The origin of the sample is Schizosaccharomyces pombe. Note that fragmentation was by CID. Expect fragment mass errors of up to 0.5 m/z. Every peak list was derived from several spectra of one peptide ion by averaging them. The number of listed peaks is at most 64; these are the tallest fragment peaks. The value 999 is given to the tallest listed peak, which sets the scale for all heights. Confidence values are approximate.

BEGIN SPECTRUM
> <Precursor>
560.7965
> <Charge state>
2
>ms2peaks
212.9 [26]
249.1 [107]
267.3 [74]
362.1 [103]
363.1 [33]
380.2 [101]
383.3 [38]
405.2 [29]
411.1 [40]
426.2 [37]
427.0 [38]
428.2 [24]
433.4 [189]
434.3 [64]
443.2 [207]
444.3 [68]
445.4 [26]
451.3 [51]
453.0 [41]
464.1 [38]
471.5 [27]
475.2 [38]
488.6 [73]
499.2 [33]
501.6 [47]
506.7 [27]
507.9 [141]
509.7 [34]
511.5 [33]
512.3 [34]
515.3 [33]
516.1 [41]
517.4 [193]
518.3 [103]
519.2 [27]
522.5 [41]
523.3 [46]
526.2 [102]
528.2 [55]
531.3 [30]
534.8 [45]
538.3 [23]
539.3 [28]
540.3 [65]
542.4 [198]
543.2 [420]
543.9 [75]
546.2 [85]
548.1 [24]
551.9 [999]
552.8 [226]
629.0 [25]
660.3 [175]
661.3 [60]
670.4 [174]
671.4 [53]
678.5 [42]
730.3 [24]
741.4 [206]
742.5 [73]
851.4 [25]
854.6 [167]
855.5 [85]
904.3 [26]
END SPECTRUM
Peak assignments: b2-18 (249.1), b3 (380.2), y4-17 (426.2), y4 (443.2), y4 isotope (444.3), b4 (451.3), y5-18 (539.3), y5-17 (540.3), p-18^2+ (551.9), b6-18 (660.3), y6 (670.4), y6 isotope (671.4), b6 (678.5), y7 (741.4), y7 isotope (742.5), y8 (854.6), y8 isotope (855.5)
Possible sequences:
#1 EHLALNPNGR (99%)
Mods: none
Formula: C47H77N17O15
Calculated mass: 1119.5785 Da